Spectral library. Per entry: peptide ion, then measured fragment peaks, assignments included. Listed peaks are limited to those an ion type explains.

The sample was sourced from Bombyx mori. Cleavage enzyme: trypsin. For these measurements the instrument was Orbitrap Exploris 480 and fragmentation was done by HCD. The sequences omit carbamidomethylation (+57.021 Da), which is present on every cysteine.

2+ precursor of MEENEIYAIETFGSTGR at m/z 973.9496
175.120|17(y(1))  226.085|7(internal EN-H2O)  233.097|10(a(2))  244.094|16(internal EN)  261.092|20(b(2))  355.126|9(internal EEN-H2O)  357.179|7(internal NEI)  373.137|13(internal EEN)  390.134|8(b(3))  477.244|13(y(5))
624.320|9(y(6))  725.362|20(y(7))  854.406|37(y(8))  967.492|34(y(9))  1038.528|59(y(10))  1201.594|100(y(11))  1314.679|27(y(12))  1443.717|8(y(13))  1557.763|8(y(14))
Match confidence: 99%

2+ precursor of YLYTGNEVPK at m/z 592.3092
129.103|27(y(1)-H2O)  130.087|11(y(1)-NH3)  136.077|100(immonium Y)  147.114|17(y(1))  244.167|23(y(2))  249.162|55(a(2))  277.157|16(b(2))  402.166|6(internal TGNE)  643.350|6(y(6))  744.395|11(y(7))
907.461|15(y(8))
Match confidence: 99%

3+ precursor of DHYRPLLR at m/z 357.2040
112.088|19(immonium R-NH3)  136.077|37(immonium Y)  175.121|60(y(1))  225.100|25(a(2))  235.085|9(b(2)-H2O)  253.095|33(b(2))  288.205|16(y(2))  318.862|32(y(7)(3+))  327.727|13(y(5)(2+))  351.200|11(p-H2O(3+))
409.259|100(y(6)(2+))  498.344|44(y(4))
Match confidence: 99%

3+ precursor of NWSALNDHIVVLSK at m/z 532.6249
159.093|83(immonium W)  216.135|20(y(2)-H2O)  234.146|76(y(2))  273.137|100(a(2))  284.105|21(b(2)-NH3)  301.132|17(b(2))  347.231|37(y(3))  446.300|17(y(4))  512.796|15(y(9)(2+))  545.370|22(y(5))
658.452|17(y(6))  1024.587|18(y(9))
Match confidence: 99%

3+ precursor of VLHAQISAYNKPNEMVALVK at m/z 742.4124
185.166|57(a(2))  213.161|18(b(2))  246.183|57(y(2))  337.163|20(internal HAQ)  341.148|30(internal PNE)  350.223|100(b(3))  421.259|32(b(4))  430.306|28(y(4))  450.250|21(internal LHAQ)  472.189|18(internal PNEM)
549.320|39(b(5))  642.296|21(internal PNEMVA)  662.407|34(b(6))  783.421|19(b(14)(2+))  802.467|19(b(8)-H2O)  820.477|21(b(8))  821.480|22(b(8)+i)  903.499|17(y(8))  983.539|21(b(9))  984.542|26(b(9)+i)
1000.557|69(y(9))
Match confidence: 99%